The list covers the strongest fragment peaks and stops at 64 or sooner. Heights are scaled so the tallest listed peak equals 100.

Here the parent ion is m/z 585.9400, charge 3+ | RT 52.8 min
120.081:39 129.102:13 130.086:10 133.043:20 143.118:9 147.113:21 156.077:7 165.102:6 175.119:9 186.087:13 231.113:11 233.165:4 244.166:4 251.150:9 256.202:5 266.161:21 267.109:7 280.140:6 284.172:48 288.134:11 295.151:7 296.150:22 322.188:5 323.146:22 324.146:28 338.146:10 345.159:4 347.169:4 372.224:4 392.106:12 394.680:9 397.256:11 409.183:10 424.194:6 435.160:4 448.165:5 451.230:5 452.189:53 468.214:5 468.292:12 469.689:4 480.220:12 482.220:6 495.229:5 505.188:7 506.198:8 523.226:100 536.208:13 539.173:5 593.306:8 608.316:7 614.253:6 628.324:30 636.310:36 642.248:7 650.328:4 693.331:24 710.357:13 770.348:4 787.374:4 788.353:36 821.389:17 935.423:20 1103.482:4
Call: [+43.0058]-AAHEALGQFC[+57.0215]C[+57.0215]ALHK
How sure: high, 99%
Competing matches: nothing close
Chemical formula: C74H114N24O22S2
Monoisotopic mass: 1754.7981 Da
Mass error: +0.0 ppm
Matched intensity: 75%
Bond coverage: 13 of 14
Protein match: Importin-4 (IPO4, Q8TEX9)
Protein's organism: Homo sapiens
Measured neutral mass: 1754.798 Da
Residues whose order the peaks leave open: A1-A2
Marked peaks:
- 120.081: imm(F)
- 129.102: y1-H2O+
- 130.086: y1-NH3+
- 133.043: imm(C(cam))
- 147.113: y1+
- 186.087: b2+
- 251.150: internal-LH
- 266.161: y2-H2O+
- 267.109: internal-HE
- 284.172: y2+
- 295.151: a3+
- 322.188: internal-ALH
- 323.146: b3+
- 338.146: internal-AHE
- 345.159: internal-C[+57.0215]AL
- 347.169: b7++
- 392.106: internal-C[+57.0215]C[+57.0215]A
- 394.680: y6++
- 397.256: y3+
- 409.183: internal-AHEA
- 424.194: a4+
- 451.230: internal-HEAL
- 452.189: b4+
- 468.214: y7++
- 468.292: y4+
- 482.220: internal-C[+57.0215]ALH
- 495.229: a5+
- 505.188: internal-C[+57.0215]C[+57.0215]AL
- 523.226: b5+
- 539.173: internal-FC[+57.0215]C[+57.0215]A
- 608.316: a6+
- 628.324: y5+
- 636.310: b6+
- 693.331: b7+
- 788.353: y6+
- 821.389: b8+
- 935.423: y7+
- 1103.482: y9-NH3+

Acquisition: Sample organism: Homo sapiens. Experimental condition: clinical group: histologically normal; time: adult; material: CD4+ T cells; extract: basic reversed-phase peptide fractionation; method: basic reversed-phase fractionation, LTQ Orbitrap Elite; fraction: 21. Protein digestion was performed with trypsin. Dissociation method: HCD.